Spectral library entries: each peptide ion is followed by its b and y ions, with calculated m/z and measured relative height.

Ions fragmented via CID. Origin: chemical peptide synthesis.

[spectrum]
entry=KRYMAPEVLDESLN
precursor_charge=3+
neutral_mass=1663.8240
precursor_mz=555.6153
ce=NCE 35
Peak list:
mz[1419.694] = 2 (b12)
mz[1203.619] = 1 (b10)
mz[1088.592] = 1 (b9)
mz[1086.531] = 3 (y10)
mz[1015.494] = 8 (y9)
mz[975.508] = 3 (b8)
mz[918.441] = 1 (y8)
mz[876.440] = 6 (b7)
mz[789.399] = 16 (y7)
mz[747.397] = 9 (b6)
mz[710.350] = 1000 (b12++)
mz[690.330] = 84 (y6)
mz[666.834] = 249 (b11++)
mz[650.344] = 15 (b5)
mz[602.313] = 114 (b10++)
mz[579.307] = 11 (b4)
mz[577.246] = 59 (y5)
mz[544.800] = 148 (b9++)
mz[488.258] = 184 (b8++)
mz[462.219] = 52 (y4)
mz[448.267] = 13 (b3)
mz[438.723] = 63 (b7++)
mz[374.202] = 12 (b6++)
mz[333.177] = 40 (y3)
mz[325.676] = 127 (b5++)
mz[290.157] = 7 (b4++)
mz[285.203] = 11 (b2)
mz[246.145] = 121 (y2)

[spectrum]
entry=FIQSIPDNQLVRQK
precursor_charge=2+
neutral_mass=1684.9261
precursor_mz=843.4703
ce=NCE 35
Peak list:
mz[1539.828] = 7 (b13)
mz[1425.781] = 10 (y12)
mz[1411.769] = 12 (b12)
mz[1297.722] = 61 (y11)
mz[1255.668] = 11 (b11)
mz[1210.690] = 28 (y10)
mz[1156.600] = 2 (b10)
mz[1097.606] = 1000 (y9)
mz[1043.516] = 2 (b9)
mz[1000.553] = 20 (y8)
mz[885.526] = 185 (y7)
mz[801.414] = 5 (b7)
mz[771.484] = 22 (y6)
mz[770.418] = 12 (b13++)
mz[769.936] = 22 (y13++)
mz[713.394] = 58 (y12++)
mz[706.388] = 3 (b12++)
mz[686.387] = 1 (b6)
mz[649.365] = 21 (y11++)
mz[643.425] = 20 (y5)
mz[589.334] = 32 (b5)
mz[549.307] = 24 (y9++)
mz[530.341] = 17 (y4)
mz[476.250] = 50 (b4)
mz[443.267] = 56 (y7++)
mz[431.272] = 48 (y3)
mz[389.218] = 39 (b3)
mz[275.171] = 2 (y2)
mz[261.160] = 17 (b2)

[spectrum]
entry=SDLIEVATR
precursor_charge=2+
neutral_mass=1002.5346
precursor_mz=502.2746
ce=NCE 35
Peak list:
mz[916.510] = 2 (y8)
mz[829.430] = 53 (b8)
mz[801.483] = 149 (y7)
mz[728.383] = 349 (b7)
mz[688.399] = 479 (y6)
mz[657.345] = 207 (b6)
mz[575.315] = 1000 (y5)
mz[558.277] = 221 (b5)
mz[446.272] = 317 (y4)
mz[429.234] = 491 (b4)
mz[401.245] = 289 (y7++)
mz[347.204] = 276 (y3)
mz[316.150] = 361 (b3)
mz[288.161] = 59 (y5++)
mz[276.167] = 356 (y2)
mz[203.066] = 50 (b2)
mz[175.119] = 86 (y1)

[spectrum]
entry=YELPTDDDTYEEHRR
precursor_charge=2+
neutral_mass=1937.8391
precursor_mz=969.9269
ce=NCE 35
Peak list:
mz[1764.735] = 83 (b14)
mz[1646.740] = 3 (y13)
mz[1608.634] = 5 (b13)
mz[1533.656] = 10 (y12)
mz[1471.575] = 40 (b12)
mz[1436.604] = 7 (y11)
mz[1342.532] = 19 (b11)
mz[1220.529] = 128 (y9)
mz[1213.490] = 6 (b10)
mz[1105.502] = 314 (y8)
mz[1050.426] = 9 (b9)
mz[990.475] = 384 (y7)
mz[949.379] = 167 (b8)
mz[889.427] = 40 (y6)
mz[888.395] = 25 (y14++)
mz[834.352] = 200 (b7)
mz[823.874] = 1000 (y13++)
mz[804.820] = 7 (b13++)
mz[767.332] = 295 (y12++)
mz[726.364] = 52 (y5)
mz[719.325] = 119 (b6)
mz[668.282] = 33 (y10++)
mz[610.768] = 599 (y9++)
mz[604.298] = 11 (b5)
mz[597.322] = 92 (y4)
mz[553.255] = 256 (y8++)
mz[503.250] = 3 (b4)
mz[495.741] = 83 (y7++)
mz[468.279] = 130 (y3)
mz[406.197] = 30 (b3)
mz[331.220] = 20 (y2)
mz[293.113] = 40 (b2)

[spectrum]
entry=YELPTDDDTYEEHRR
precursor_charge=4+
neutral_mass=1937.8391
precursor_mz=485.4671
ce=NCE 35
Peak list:
mz[1050.426] = 10 (b9)
mz[949.379] = 22 (b8)
mz[834.352] = 24 (b7)
mz[823.874] = 31 (y13++)
mz[767.332] = 17 (y12++)
mz[726.364] = 21 (y5)
mz[719.325] = 137 (b6)
mz[718.805] = 53 (y11++)
mz[668.282] = 750 (y10++)
mz[610.768] = 1000 (y9++)
mz[604.298] = 238 (b5)
mz[597.322] = 41 (y4)
mz[592.599] = 19 (y14+++)
mz[553.255] = 808 (y8++)
mz[549.585] = 478 (y13+++)
mz[511.890] = 214 (y12+++)
mz[503.250] = 182 (b4)
mz[495.741] = 413 (y7++)
mz[468.279] = 324 (y3)
mz[445.857] = 725 (y10+++)
mz[445.217] = 725 (y6++)
mz[407.515] = 315 (y9+++)
mz[406.197] = 368 (b3)
mz[369.172] = 78 (y8+++)
mz[363.686] = 131 (y5++)
mz[331.220] = 116 (y2)
mz[330.830] = 116 (y7+++)
mz[299.164] = 45 (y4++)
mz[297.147] = 58 (y6+++)
mz[293.113] = 545 (b2)
mz[234.643] = 76 (y3++)
mz[175.119] = 57 (y1)
mz[166.114] = 2 (y2++)

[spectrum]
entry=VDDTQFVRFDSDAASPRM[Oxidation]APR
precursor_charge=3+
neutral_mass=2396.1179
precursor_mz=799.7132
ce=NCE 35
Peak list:
mz[1654.734] = 5 (b15)
mz[1567.702] = 11 (b14)
mz[1496.665] = 8 (b13)
mz[1425.628] = 573 (b12)
mz[1310.601] = 8 (b11)
mz[1289.590] = 1 (y12)
mz[1223.569] = 299 (b10)
mz[1174.563] = 2 (y11)
mz[1149.532] = 3 (y20++)
mz[1112.010] = 54 (b20++)
mz[1108.542] = 25 (b9)
mz[1092.019] = 27 (y19++)
mz[1087.531] = 7 (y10)
mz[1063.484] = 53 (b19++)
mz[1034.505] = 8 (y18++)
mz[1027.965] = 14 (b18++)
mz[972.504] = 12 (y9)
mz[961.474] = 34 (b8)
mz[954.448] = 47 (b17++)
mz[919.952] = 30 (y16++)
mz[901.467] = 8 (y8)
mz[876.397] = 7 (b16++)
mz[846.418] = 9 (y15++)
mz[830.430] = 10 (y7)
mz[827.871] = 10 (b15++)
mz[784.355] = 39 (b14++)
mz[748.836] = 19 (b13++)
mz[743.398] = 16 (y6)
mz[718.833] = 68 (y13++)
mz[713.318] = 39 (b12++)
mz[646.345] = 10 (y5)
mz[645.299] = 28 (y12++)
mz[612.288] = 10 (b10++)
mz[587.785] = 283 (y11++)
mz[559.236] = 17 (b5)
mz[554.775] = 17 (b9++)
mz[544.269] = 11 (y10++)
mz[490.244] = 9 (y4)
mz[486.756] = 1000 (y9++)
mz[481.241] = 5 (b8++)
mz[451.237] = 11 (y8++)
mz[431.177] = 12 (b4)
mz[415.719] = 16 (y7++)
mz[372.203] = 9 (y6++)
mz[343.209] = 26 (y3)
mz[330.130] = 8 (b3)
mz[323.676] = 5 (y5++)
mz[272.172] = 30 (y2)

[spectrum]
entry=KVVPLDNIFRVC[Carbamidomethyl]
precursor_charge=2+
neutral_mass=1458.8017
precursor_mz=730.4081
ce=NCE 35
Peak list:
mz[1331.714] = 58 (y11)
mz[1281.768] = 8 (b11)
mz[1232.646] = 141 (y10)
mz[1182.699] = 10 (b10)
mz[1133.577] = 1000 (y9)
mz[1036.524] = 36 (y8)
mz[1026.598] = 19 (b9)
mz[923.440] = 66 (y7)
mz[879.530] = 19 (b8)
mz[808.413] = 239 (y6)
mz[766.446] = 6 (b7)
mz[694.370] = 28 (y5)
mz[666.361] = 4 (y11++)
mz[652.403] = 150 (b6)
mz[641.388] = 119 (b11++)
mz[616.826] = 198 (y10++)
mz[591.853] = 58 (b10++)
mz[581.286] = 70 (y4)
mz[567.292] = 147 (y9++)
mz[537.376] = 13 (b5)
mz[518.766] = 1 (y8++)
mz[513.803] = 2 (b9++)
mz[462.224] = 1 (y7++)
mz[440.269] = 6 (b8++)
mz[434.218] = 30 (y3)
mz[424.292] = 4 (b4)
mz[327.239] = 131 (b3)
mz[278.117] = 8 (y2)
mz[228.171] = 7 (b2)

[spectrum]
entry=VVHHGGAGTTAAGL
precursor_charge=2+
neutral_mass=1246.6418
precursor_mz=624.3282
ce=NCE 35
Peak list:
mz[1148.581] = 1 (y13)
mz[1116.554] = 6 (b13)
mz[1059.533] = 32 (b12)
mz[1049.512] = 20 (y12)
mz[988.496] = 115 (b11)
mz[917.459] = 42 (b10)
mz[912.453] = 20 (y11)
mz[816.411] = 34 (b9)
mz[775.394] = 15 (y10)
mz[718.373] = 8 (y9)
mz[715.363] = 20 (b8)
mz[661.352] = 8 (y8)
mz[658.342] = 33 (b7)
mz[590.314] = 12 (y7)
mz[587.305] = 13 (b6)
mz[574.794] = 20 (y13++)
mz[558.781] = 623 (b13++)
mz[533.293] = 15 (y6)
mz[530.283] = 1000 (b5)
mz[530.270] = 1000 (b12++)
mz[525.260] = 84 (y12++)
mz[494.752] = 283 (b11++)
mz[473.262] = 29 (b4)
mz[459.233] = 38 (b10++)
mz[432.245] = 30 (y5)
mz[408.709] = 3 (b9++)
mz[358.185] = 8 (b8++)
mz[336.203] = 13 (b3)
mz[331.198] = 10 (y4)
mz[329.675] = 1 (b7++)
mz[260.160] = 33 (y3)
mz[199.144] = 1 (b2)
mz[189.123] = 11 (y2)

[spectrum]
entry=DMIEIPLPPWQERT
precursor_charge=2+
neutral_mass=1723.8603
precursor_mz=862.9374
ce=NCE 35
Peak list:
mz[1478.800] = 1 (y12)
mz[1449.708] = 13 (b12)
mz[1365.716] = 18 (y11)
mz[1320.666] = 14 (b11)
mz[1236.674] = 59 (y10)
mz[1192.607] = 16 (b10)
mz[1123.589] = 1000 (y9)
mz[1026.537] = 18 (y8)
mz[1006.528] = 3 (b9)
mz[913.453] = 632 (y7)
mz[909.475] = 8 (b8)
mz[816.400] = 23 (y6)
mz[812.422] = 263 (b7)
mz[805.424] = 12 (y13++)
mz[803.408] = 56 (b13++)
mz[739.904] = 30 (y12++)
mz[719.347] = 6 (y5)
mz[699.338] = 54 (b6)
mz[683.362] = 12 (y11++)
mz[618.840] = 67 (y10++)
mz[602.285] = 291 (b5)
mz[562.298] = 27 (y9++)
mz[533.268] = 23 (y4)
mz[513.772] = 1 (y8++)
mz[489.201] = 216 (b4)
mz[457.230] = 25 (y7++)
mz[405.209] = 11 (y3)
mz[360.159] = 49 (b3)
mz[276.167] = 7 (y2)
mz[247.075] = 9 (b2)

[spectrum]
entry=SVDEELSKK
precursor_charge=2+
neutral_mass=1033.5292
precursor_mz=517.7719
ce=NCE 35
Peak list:
mz[947.504] = 3 (y8)
mz[888.431] = 65 (b8)
mz[848.436] = 1000 (y7)
mz[760.336] = 27 (b7)
mz[733.409] = 243 (y6)
mz[673.304] = 31 (b6)
mz[604.366] = 156 (y5)
mz[560.220] = 32 (b5)
mz[475.324] = 117 (y4)
mz[474.256] = 116 (y8++)
mz[431.177] = 33 (b4)
mz[424.722] = 489 (y7++)
mz[367.208] = 28 (y6++)
mz[362.240] = 90 (y3)
mz[302.135] = 81 (b3)
mz[275.208] = 18 (y2)
mz[238.166] = 2 (y4++)
mz[187.108] = 129 (b2)
mz[147.113] = 9 (y1)

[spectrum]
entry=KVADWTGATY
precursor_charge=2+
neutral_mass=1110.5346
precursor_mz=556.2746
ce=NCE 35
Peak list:
mz[983.447] = 1 (y9)
mz[930.468] = 1000 (b9)
mz[884.378] = 62 (y8)
mz[829.420] = 778 (b8)
mz[813.341] = 121 (y7)
mz[758.383] = 74 (b7)
mz[701.362] = 228 (b6)
mz[698.314] = 118 (y6)
mz[600.314] = 283 (b5)
mz[512.235] = 254 (y5)
mz[465.738] = 365 (b9++)
mz[415.214] = 54 (b8++)
mz[414.235] = 167 (b4)
mz[411.187] = 57 (y4)
mz[379.695] = 1 (b7++)
mz[354.166] = 26 (y3)
mz[351.184] = 2 (b6++)
mz[299.208] = 85 (b3)
mz[283.129] = 523 (y2)
mz[228.171] = 26 (b2)
mz[182.081] = 332 (y1)

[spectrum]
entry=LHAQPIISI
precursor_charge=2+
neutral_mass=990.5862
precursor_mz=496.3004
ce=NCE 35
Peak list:
mz[878.509] = 34 (y8)
mz[860.499] = 314 (b8)
mz[773.467] = 1000 (b7)
mz[741.451] = 9 (y7)
mz[670.413] = 15 (y6)
mz[660.383] = 308 (b6)
mz[547.299] = 6 (b5)
mz[542.355] = 267 (y5)
mz[450.246] = 259 (b4)
mz[445.302] = 4 (y4)
mz[439.758] = 18 (y8++)
mz[430.753] = 660 (b8++)
mz[387.237] = 166 (b7++)
mz[332.218] = 166 (y3)
mz[330.695] = 19 (b6++)
mz[322.187] = 17 (b3)
mz[274.153] = 1 (b5++)
mz[251.150] = 23 (b2)
mz[219.134] = 570 (y2)